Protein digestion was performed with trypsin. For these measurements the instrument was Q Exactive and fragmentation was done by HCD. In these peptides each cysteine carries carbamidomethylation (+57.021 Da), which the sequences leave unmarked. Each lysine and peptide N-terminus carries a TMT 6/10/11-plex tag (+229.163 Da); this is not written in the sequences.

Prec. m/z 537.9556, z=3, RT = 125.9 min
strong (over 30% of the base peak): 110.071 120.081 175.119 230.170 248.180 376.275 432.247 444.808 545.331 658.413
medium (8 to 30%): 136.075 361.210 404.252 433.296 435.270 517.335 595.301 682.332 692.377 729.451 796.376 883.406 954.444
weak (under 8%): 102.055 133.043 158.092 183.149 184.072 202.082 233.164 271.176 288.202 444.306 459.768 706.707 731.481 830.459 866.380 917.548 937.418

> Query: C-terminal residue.
Arginine (R).

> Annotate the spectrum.
  175.119 y1 +R
  288.202 y2 +I
  435.270 y3 +F
  595.301 y4 +C
  682.332 y5 +S
  796.376 y6 +N
  883.406 y7 +S
  954.444 y8 +A
  361.210 b1 +M
  432.247 b2 +A
  545.331 b3 +L
  658.413 b4 +L
  729.451 b5 +A
  158.092 y1-NH3
  271.176 y2-NH3
  866.380 y7-NH3
  937.418 y8-NH3
  404.252 a2
  517.335 a3
  184.072 internal SN-H2O
  202.082 internal SN
  120.081 imm(F)
  133.043 imm(C(cam))
  230.170 whole tag

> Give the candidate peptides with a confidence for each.
MALLASNSCFIR, 99%

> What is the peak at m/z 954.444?
m/z 954.444 = y8; the last 8 residues (ASNSCFIR), charge 1+.

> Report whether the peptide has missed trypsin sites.
No site was missed.

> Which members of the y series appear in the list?
y1, y2, y3, y4, y5, y6, y7 and y8.